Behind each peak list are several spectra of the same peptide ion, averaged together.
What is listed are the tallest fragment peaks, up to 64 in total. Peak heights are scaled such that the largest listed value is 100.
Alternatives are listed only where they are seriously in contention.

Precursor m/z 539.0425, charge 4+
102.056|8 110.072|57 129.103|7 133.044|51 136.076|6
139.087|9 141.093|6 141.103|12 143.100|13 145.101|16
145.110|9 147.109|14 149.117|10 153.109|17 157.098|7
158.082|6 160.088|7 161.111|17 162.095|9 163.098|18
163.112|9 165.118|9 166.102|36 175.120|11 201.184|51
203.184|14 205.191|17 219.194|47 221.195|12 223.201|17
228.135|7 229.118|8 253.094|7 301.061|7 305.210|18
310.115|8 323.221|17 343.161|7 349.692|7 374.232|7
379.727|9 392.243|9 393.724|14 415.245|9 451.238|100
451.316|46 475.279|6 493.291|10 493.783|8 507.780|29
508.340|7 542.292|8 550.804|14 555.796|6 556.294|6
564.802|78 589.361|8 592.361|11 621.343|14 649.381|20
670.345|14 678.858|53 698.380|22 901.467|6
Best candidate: [iTRAQ8plex]-STVGHDLNLDVC[Carbamidomethyl]SK[iTRAQ8plex]
Certainty: near certain
Formula: C77[13C]14H153N25[15N]2O30S
Calculated monoisotopic mass: 2152.1408 Da
Share of listed intensity explained: 56%
Cleavages seen: 12 of 13
Source protein: Large ribosomal subunit protein bL31 (rpmE, P0A7M9)
Location: 26-39
Taxon: Escherichia coli
Order not fixed by the main ion series: C12-S13
Fragment matches:
102.056|8 [?] 110.072|57 [immonium H] 129.103|7 [VG-CO internal] 133.044|51 [immonium C(cam)] 136.076|6 [?]
139.087|9 [?] 141.093|6 [?] 141.103|12 [?] 143.100|13 [?] 145.101|16 [?]
145.110|9 [?] 147.109|14 [?] 149.117|10 [?] 153.109|17 [?] 157.098|7 [VG internal]
158.082|6 [?] 160.088|7 [?] 161.111|17 [?] 162.095|9 [?] 163.098|18 [?]
163.112|9 [?] 165.118|9 [?] 166.102|36 [?] 175.120|11 [?] 201.184|51 [?]
203.184|14 [?] 205.191|17 [?] 219.194|47 [?] 221.195|12 [?] 223.201|17 [?]
228.135|7 [LN internal] 229.118|8 [DL internal] 253.094|7 [HD internal] 301.061|7 [?] 305.210|18 [intact tag]
310.115|8 [GHD internal] 323.221|17 [?] 343.161|7 [DLN internal] 349.692|7 [y3(2+)] 374.232|7 [?]
379.727|9 [?] 392.243|9 [b1] 393.724|14 [b5(2+)] 415.245|9 [?] 451.238|100 [b6(2+)]
451.316|46 [y1] 475.279|6 [b2-H2O] 493.291|10 [b2] 493.783|8 [?] 507.780|29 [b7(2+)]
508.340|7 [?] 542.292|8 [?] 550.804|14 [?] 555.796|6 [b8-H2O(2+)] 556.294|6 [b8-NH3(2+)]
564.802|78 [b8(2+)] 589.361|8 [?] 592.361|11 [b3] 621.343|14 [b9(2+)] 649.381|20 [b4]
670.345|14 [b10-NH3(2+)] 678.858|53 [b10(2+)] 698.380|22 [y3] 901.467|6 [b6]

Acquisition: Taxonomy: Escherichia coli. Fragmentation was carried out by HCD.